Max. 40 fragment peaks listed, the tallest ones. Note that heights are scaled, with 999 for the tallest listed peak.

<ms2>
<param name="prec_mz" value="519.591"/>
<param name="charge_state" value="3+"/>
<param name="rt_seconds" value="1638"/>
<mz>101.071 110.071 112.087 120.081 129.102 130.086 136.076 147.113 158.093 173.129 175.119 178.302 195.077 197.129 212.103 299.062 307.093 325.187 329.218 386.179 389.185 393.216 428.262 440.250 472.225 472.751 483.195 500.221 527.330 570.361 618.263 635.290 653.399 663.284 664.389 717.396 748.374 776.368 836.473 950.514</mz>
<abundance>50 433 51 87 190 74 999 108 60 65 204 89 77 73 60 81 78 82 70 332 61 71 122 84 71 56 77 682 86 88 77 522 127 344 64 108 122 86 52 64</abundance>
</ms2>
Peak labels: 147.113 -> y1, 393.216 -> y3, 386.179 -> b3, 500.221 -> b4, 663.284 -> b5, 776.368 -> b6, 129.102 -> y1-H2O, 130.086 -> y1-NH3, 329.218 -> y3-CH4SO, 570.361 -> y5-CH4SO, 717.396 -> y6-CH4SO, 635.290 -> y10-NH3++, 483.195 -> b4-NH3, 472.225 -> a4, 748.374 -> a6, 389.185 -> internal M(ox)LQ, 101.071 -> imm(Q), 112.087 -> imm(R-NH3), 136.076 -> imm(Y)
Top hit: RNDNYLM(ox)LQM(ox)VK [0.99]
Elemental formula: C65H109N19O21S2
Theoretical neutral mass: 1555.7487 Da
Bonds covered: 6 of 11
Order taken from the database: R1-D3, M7-Q9, M10-V11

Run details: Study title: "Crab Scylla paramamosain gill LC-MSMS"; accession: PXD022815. Derived from Scylla paramamosain. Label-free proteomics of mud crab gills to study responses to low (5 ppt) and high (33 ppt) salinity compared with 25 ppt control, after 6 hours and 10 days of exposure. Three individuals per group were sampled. Cleaved with trypsin. Fragmentation: HCD; instrument: Orbitrap Fusion Lumos.